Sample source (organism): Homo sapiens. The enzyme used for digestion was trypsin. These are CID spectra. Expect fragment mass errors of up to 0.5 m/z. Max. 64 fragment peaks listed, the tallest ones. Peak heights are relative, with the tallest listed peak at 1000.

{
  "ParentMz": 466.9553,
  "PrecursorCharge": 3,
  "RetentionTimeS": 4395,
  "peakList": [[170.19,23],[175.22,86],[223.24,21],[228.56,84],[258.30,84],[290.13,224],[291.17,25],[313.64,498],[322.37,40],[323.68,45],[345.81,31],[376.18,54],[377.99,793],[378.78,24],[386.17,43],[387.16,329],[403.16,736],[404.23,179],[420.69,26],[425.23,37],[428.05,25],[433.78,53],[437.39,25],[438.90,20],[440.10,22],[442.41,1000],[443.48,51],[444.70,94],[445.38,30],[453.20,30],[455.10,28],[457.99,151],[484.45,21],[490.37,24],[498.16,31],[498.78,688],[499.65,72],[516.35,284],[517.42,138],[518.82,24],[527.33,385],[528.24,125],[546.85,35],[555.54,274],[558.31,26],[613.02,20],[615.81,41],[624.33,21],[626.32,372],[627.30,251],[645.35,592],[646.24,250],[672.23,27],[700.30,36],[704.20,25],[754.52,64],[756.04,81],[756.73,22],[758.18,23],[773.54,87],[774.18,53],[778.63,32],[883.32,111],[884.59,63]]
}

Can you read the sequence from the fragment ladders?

Neutral mass 1397.844 Da (precursor m/z 466.9553, 3+).

y series | from C-terminus | start H2O + H+ (19.018):
y1 175.22: +156.20 = R
y2 290.13: +114.91 = D
y3 403.16: +113.03 = L/I
y4 516.35: +113.19 = L/I
y5 645.35: +129.00 = E
y6 773.54: +128.19 = Q
MH+ exceeds the last y ion by 625.31, corresponding to a gap, not read here

The b ladder begins at 1.007 (a proton) and is read from the N-terminus:
b ion 527.33: +526.32 = a mass that would fit C(+57.02) + H, after taking off the terminal +229.16
b ion 626.32: +98.99 = V
b ion 754.52: +128.20 = Q
b ion 883.32: +128.80 = E

Sequence with mass gaps: {526.32}VQELLDR. L stands for leucine or isoleucine, which have the same mass.

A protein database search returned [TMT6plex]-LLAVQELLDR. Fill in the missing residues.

[TMT6plex]-LLA accounts for the 526.32 gap (calc. 526.368).
Whole peptide: calculated 1397.845 Da, measured 1397.844.

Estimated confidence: confident
Assignments:
y_1: 175.22
y_2: 290.13
b_5 2+: 377.99
y_6 2+: 387.16
y_3: 403.16
y_3 M+1: 404.23
b_6 2+: 442.41
b_7 2+: 498.78
y_4: 516.35
b_3: 527.33
b_3 M+1: 528.24
b_8 2+: 555.54
b_4: 626.32
y_5: 645.35
y_5 M+1: 646.24
b_5: 754.52
y_6: 773.54
b_6: 883.32